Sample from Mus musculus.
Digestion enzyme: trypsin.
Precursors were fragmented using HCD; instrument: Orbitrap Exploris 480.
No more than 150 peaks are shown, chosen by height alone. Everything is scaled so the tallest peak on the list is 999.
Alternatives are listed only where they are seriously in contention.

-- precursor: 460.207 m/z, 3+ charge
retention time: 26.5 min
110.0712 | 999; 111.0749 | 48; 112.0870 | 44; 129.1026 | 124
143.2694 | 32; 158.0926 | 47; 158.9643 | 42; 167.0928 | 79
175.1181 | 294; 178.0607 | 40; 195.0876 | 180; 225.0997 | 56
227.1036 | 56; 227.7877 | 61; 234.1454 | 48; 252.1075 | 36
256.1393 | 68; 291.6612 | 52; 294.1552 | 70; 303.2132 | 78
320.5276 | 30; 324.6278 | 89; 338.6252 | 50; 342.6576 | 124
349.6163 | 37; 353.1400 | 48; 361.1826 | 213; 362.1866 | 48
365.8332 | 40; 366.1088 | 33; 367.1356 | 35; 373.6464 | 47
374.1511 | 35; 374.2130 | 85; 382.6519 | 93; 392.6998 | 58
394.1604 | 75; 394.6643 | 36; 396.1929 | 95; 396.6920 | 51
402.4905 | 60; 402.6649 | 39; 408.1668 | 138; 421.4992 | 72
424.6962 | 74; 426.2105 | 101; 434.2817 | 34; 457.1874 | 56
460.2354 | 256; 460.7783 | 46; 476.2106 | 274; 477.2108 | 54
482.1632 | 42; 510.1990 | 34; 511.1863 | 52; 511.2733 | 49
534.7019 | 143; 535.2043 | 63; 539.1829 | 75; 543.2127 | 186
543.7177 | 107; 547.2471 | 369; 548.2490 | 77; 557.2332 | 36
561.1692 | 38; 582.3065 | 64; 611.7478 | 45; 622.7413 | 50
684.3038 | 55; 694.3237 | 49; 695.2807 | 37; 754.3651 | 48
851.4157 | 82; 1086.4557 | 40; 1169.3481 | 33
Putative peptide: HSSSEPGDAHQAR
Estimated confidence: firm
Modified residues: none
Elemental formula: C54H83N21O22
Theoretical neutral mass: 1377.6022 Da
Source protein: NHS-like protein 2 (Nhsl2, B1AXH1)
Position in protein: 346-358
Neutral mass: 1377.599 Da
Interpreted peaks: H immonium (110.07); H immonium 13C (111.07); R-NH3 immonium (112.09); y1-NH3 (158.09); y1 (175.12); b2 (225.10); y4^2+ (256.14); y5^2+ (291.66); y3 (374.21); y8^2+ (426.21); b5-H2O (510.20); y4 (511.27); y5 (582.31); y7 (754.37); y8 (851.42)
Likely co-fragmented peptide: VGHGDDNHADADR, charge 3, m/z 460.20; its peaks: b3 (294.16); y3 (361.18); y4 (476.21); y5 (547.25); y6 (684.30)